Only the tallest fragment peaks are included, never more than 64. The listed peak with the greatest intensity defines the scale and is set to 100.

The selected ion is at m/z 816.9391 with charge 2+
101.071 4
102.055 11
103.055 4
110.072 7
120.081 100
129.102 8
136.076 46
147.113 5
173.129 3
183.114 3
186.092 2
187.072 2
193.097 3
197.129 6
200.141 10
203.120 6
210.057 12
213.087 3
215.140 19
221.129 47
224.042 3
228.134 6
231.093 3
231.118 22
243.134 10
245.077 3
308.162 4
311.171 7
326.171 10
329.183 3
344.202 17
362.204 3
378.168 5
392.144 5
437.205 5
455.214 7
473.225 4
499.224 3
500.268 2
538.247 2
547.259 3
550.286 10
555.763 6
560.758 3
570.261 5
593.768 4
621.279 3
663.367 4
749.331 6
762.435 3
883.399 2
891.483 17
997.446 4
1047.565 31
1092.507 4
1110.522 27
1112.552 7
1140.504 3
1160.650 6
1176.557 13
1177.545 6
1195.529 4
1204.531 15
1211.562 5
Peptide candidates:
#1 ELTELGVEVISTGGTK (confidence 99%)
Mods: none; Formula: C70H121N17O27; Calculated mass: 1631.8618 Da; Mass error: +1.1 ppm; Explained intensity: 24%; From protein: Bifunctional purine biosynthesis protein PurH (purH, P12048); Neutral mass: 1631.864 Da; Stretches of unproven order: E1-L2, T3-E4, G6-V7, S11-T12, G13-T15
Assignments:
a1: 102.055
y1-H2O: 129.102
y1: 147.113
a2: 215.140
b2: 243.134
b3-H2O: 326.171
y4: 362.204
b4-H2O: 455.214
b4: 473.225
y6: 550.286
y7: 663.367
y8: 762.435
y9: 891.483
y11: 1047.565
y12: 1160.650

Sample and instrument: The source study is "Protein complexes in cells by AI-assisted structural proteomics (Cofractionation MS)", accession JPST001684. The sample was sourced from Bacillus subtilis subsp. subtilis str. 168. The sample: strain: 168. Proteins were subjected to digestion with trypsin. Data were collected on Q Exactive.